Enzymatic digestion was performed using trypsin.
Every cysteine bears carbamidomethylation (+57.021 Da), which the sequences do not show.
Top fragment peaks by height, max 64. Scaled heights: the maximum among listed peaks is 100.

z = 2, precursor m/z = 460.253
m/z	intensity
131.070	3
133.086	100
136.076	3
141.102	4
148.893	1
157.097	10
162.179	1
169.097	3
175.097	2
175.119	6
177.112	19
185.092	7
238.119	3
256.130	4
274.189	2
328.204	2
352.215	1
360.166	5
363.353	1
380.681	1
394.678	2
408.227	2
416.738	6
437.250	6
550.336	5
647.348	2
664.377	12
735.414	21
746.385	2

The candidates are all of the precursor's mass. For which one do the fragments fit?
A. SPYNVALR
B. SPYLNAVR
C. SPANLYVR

Best fit: C

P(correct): 99%
Peak labels: 136.08 (immonium Y), 157.10 (a2+), 175.12 (y1+), 185.09 (b2+), 238.12 (b3-H2O+), 256.13 (b3+), 274.19 (y2+), 408.23 (y7-NH3++), 416.74 (y7++), 437.25 (y3+), 550.34 (y4+), 647.35 (y5-NH3+), 664.38 (y5+), 735.41 (y6+)